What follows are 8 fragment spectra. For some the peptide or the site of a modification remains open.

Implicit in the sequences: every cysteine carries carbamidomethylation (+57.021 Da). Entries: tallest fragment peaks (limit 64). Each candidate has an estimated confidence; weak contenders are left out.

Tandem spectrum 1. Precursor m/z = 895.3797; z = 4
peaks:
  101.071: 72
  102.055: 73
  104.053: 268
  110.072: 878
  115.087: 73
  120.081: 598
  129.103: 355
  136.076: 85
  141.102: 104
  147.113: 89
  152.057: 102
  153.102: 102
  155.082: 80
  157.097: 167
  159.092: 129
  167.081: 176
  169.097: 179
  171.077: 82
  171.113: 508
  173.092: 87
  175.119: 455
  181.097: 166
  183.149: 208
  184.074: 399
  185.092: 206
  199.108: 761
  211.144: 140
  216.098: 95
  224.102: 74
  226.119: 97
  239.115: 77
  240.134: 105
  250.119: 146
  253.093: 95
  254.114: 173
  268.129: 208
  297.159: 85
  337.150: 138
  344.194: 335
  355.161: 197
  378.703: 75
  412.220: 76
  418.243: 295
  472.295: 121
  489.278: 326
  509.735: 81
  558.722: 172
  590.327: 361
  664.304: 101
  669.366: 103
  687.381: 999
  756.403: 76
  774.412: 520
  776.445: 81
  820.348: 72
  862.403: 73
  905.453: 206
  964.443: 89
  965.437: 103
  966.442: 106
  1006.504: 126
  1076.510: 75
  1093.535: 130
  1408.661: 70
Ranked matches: not identified

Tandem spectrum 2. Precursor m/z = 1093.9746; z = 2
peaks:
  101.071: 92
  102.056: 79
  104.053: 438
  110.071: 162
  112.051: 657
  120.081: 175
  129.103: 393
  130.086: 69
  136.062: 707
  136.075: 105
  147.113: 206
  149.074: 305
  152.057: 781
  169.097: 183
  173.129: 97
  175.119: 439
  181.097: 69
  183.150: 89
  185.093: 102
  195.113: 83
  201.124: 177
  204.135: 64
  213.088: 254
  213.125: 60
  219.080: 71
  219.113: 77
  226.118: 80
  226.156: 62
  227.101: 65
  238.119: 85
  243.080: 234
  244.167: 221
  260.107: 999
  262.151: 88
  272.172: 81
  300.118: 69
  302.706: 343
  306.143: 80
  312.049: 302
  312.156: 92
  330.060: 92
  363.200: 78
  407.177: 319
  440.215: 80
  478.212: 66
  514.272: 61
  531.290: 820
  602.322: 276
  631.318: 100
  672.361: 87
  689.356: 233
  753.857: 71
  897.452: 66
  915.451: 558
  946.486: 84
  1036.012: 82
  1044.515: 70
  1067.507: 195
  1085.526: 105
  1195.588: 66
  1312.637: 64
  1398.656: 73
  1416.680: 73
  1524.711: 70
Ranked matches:
1) MQFASPDVQTS(+79.97)PESAPATSR 0.85
2) MQFASPDVQT(+79.97)SPESAPATSR 0.10
The peaks do not settle the modification site.
Stretches of unproven order: M1-Q2, S5-S11, P12-E13, P16-A17
Fragment assignments (first sequence):
b2: 260.107
y5: 531.290
y9: 915.451
y1: 175.119
imm. M: 104.053
b3: 407.177
y6: 602.322
internal PD: 213.088
b2-NH3: 243.080
y7: 689.356
internal AP: 169.097
imm. F: 120.081
y11-H3PO4: 1085.526
internal SP: 185.093
internal PDV: 312.156
imm. Q: 101.071
y2: 262.151
internal FAS: 306.143
internal PDVQ: 440.215
imm. E: 102.056
y3: 363.200
internal FA: 219.113
y15-H3PO4: 1524.711
internal SPD: 300.118
y9-H2O: 897.452
b4: 478.212
internal PE: 227.101
y13-H3PO4: 1312.637

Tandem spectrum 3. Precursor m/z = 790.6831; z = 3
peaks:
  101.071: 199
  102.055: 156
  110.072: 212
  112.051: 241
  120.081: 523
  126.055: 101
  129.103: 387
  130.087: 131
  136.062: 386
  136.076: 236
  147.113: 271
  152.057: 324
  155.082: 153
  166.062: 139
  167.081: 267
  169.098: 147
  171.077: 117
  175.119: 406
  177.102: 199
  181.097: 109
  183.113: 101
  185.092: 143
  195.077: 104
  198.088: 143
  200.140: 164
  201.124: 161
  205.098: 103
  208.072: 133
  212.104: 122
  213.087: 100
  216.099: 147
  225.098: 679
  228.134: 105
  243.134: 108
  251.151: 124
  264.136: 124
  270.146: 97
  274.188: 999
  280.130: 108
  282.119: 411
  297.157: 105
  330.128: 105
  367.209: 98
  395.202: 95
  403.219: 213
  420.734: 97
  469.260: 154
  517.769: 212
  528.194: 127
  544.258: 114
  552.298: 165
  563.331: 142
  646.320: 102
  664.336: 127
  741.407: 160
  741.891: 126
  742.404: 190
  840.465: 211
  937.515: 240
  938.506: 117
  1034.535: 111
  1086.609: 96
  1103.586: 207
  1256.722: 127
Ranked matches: no reliable match

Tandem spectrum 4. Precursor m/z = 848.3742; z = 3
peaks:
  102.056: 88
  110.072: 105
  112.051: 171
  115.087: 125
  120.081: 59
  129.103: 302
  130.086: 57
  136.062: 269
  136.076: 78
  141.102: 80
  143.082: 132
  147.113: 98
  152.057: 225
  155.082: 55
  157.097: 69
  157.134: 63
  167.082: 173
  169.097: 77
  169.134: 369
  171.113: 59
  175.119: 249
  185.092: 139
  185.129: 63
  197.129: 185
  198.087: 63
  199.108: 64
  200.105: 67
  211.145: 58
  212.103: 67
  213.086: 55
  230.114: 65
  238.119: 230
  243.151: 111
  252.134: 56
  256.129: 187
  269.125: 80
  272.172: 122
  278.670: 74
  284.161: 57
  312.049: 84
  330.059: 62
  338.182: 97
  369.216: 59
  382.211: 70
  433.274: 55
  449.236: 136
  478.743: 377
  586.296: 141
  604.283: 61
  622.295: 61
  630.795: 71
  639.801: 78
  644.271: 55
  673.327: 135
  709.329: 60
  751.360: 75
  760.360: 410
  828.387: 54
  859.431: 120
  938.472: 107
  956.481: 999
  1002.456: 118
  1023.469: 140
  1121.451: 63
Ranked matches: no reliable match

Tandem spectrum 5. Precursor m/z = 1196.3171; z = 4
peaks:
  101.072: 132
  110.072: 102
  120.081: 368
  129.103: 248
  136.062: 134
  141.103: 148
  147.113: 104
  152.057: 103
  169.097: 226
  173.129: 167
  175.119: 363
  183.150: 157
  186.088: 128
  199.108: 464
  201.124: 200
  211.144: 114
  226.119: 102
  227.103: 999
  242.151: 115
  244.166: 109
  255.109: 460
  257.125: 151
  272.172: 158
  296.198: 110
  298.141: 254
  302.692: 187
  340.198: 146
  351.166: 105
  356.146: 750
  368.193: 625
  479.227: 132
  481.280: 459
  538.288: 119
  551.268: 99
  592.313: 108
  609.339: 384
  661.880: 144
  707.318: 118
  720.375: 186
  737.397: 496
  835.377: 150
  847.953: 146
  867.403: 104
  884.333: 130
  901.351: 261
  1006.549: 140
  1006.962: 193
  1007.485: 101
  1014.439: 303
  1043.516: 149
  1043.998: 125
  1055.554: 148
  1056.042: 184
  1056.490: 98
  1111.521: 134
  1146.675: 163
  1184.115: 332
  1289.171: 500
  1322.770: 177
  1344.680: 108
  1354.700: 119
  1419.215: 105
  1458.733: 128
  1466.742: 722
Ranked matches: no reliable match

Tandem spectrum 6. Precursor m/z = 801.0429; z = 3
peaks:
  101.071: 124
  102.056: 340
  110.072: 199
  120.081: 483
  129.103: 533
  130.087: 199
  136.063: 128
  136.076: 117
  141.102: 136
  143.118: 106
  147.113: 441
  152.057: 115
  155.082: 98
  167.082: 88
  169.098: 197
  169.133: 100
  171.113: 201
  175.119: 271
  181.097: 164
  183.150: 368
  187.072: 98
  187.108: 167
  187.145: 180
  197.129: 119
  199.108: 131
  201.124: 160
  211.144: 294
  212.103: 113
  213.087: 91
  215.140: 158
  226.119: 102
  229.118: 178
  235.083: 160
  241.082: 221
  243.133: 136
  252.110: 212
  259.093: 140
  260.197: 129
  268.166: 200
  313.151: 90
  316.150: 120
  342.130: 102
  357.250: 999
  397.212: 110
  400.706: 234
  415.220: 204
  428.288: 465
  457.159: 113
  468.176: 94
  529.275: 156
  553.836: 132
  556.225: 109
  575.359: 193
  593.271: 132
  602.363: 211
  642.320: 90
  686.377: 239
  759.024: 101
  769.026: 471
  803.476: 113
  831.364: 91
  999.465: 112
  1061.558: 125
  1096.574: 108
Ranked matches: not identified

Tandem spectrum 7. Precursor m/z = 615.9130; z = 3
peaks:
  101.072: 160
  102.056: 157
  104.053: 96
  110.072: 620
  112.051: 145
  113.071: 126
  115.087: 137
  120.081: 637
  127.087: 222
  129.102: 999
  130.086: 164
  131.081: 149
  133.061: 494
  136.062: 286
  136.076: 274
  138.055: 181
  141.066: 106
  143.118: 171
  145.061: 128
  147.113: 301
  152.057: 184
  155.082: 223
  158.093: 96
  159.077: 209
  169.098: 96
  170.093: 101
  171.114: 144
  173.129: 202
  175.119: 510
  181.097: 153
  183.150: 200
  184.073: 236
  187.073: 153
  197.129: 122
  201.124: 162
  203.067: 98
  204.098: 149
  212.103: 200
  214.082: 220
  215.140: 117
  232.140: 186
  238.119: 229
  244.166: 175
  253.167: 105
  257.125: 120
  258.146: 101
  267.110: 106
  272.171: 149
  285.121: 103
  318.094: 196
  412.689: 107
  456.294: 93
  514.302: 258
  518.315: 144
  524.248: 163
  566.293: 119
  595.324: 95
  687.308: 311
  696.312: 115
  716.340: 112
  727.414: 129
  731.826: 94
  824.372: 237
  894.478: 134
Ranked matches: none found

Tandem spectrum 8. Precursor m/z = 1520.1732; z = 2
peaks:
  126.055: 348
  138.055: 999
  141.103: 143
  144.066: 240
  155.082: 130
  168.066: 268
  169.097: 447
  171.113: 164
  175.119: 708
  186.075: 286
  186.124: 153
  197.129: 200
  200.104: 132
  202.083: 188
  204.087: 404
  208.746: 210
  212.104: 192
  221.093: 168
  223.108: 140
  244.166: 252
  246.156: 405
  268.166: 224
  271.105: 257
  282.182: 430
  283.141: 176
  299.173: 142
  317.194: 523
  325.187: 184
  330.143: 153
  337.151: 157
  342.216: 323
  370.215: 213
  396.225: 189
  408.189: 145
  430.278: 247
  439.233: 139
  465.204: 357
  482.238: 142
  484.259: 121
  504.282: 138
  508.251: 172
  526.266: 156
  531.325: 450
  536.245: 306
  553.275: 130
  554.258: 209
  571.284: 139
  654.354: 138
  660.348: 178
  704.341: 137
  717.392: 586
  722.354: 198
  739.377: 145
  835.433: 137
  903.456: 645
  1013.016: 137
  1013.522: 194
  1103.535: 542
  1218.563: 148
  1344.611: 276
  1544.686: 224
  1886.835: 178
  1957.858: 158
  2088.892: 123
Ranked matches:
1) GLAGASNPALMAGGLDAEGS(+79.97)DAEGEGETLAAR picked at isotope +1 0.99
Stretches of unproven order: G1-L2, A3-G4, A5-N7, P8-A9, L10-S20, A22-E23, G24-E25, G26-E27
Fragment assignments:
y1: 175.119
y9: 903.456
y7: 717.392
y11: 1103.535
y3: 317.194
y5: 531.325
internal PA: 169.097
internal PAL: 282.182
y2: 246.156
y14-H3PO4: 1344.611
y4: 430.278
y16-H3PO4: 1544.686
b7-NH3: 554.258
b9-NH3: 722.354
internal NP: 212.104
internal NPAL: 396.225
internal SN: 202.083
y20-H3PO4: 1886.835
internal NPA: 283.141
b2: 171.113
internal GASN: 330.143
y12: 1218.563
b9: 739.377
internal PA-CO: 141.103
b4: 299.173
b6-H2O: 439.233
b7: 571.284
b10-NH3: 835.433
internal AGA: 200.104
b7-H2O: 553.275
internal PALMA: 484.259

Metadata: Species: Neurospora crassa. MS/MS acquired on Q Exactive.